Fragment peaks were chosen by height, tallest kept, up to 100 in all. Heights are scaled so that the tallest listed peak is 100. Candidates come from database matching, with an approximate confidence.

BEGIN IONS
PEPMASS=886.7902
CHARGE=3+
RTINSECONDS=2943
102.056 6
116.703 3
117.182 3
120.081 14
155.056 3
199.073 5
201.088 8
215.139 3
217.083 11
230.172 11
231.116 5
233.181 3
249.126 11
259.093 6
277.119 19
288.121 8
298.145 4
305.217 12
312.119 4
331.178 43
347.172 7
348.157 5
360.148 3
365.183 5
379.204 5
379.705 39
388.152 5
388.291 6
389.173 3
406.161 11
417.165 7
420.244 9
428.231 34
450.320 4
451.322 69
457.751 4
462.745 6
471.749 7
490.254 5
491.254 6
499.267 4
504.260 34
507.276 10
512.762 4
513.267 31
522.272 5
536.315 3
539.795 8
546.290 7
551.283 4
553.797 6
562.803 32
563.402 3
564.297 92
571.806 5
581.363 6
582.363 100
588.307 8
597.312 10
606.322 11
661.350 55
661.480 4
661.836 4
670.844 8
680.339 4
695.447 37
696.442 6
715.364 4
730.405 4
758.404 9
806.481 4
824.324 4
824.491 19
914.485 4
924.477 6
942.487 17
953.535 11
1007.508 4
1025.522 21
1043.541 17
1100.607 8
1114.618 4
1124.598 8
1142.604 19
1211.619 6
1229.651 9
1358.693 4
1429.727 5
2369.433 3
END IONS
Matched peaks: 451.322 y1 | 582.363 y2 | 695.447 y3 | 824.491 y4 | 953.535 y5 | 1100.607 y6 | 715.364 y9^2 | 420.244 b1 | 507.276 b2 | 564.297 b3 | 661.350 b4 | 758.404 b5 | 942.487 b7 | 1043.541 b8 | 1142.604 b9 | 1229.651 b10 | 1358.693 b11 | 1429.727 b12 | 806.481 y4-H2O | 606.322 y7-H2O^2 | 546.290 b3-H2O | 924.477 b7-H2O | 1025.522 b8-H2O | 1124.598 b9-H2O | 1211.619 b10-H2O | 730.405 a5 | 1114.618 a9 | 199.073 SE-H2O internal | 201.088 EA internal | 217.083 SE internal | 249.126 EF-CO internal | 259.093 EE internal | 277.119 EF internal | 288.121 SEA internal | 348.157 AEF internal | 388.152 EFE-H2O internal | 406.161 EFE internal | 417.165 SEAE internal | 102.056 immonium E | 120.081 immonium F | 305.217 tag ion
Best candidate: [TMTpro]-DSGPPPSTVSEAEFEEIMK[TMTpro], probability 99%
Modified residues: a TMTpro tag on the N-terminus and a TMTpro tag on K19; Theoretical neutral mass: 2657.3391 Da; Matched intensity: 62%; Bond coverage: 17 of 18; Source protein: Cleavage and polyadenylation specificity factor subunit 7 (Cpsf7, Q8BTV2); Residues: 324-342; Neutral mass: 2657.349 Da; Order not shown by the fragments: P6-S7

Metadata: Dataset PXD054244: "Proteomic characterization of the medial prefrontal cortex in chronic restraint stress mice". organism=Mus musculus. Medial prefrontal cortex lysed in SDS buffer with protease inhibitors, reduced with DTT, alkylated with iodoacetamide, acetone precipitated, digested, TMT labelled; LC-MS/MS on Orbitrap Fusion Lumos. Recorded for this sample: material: medial prefrontal cortex. Proteins were digested with trypsin. Acquisition was done on Orbitrap Fusion Lumos.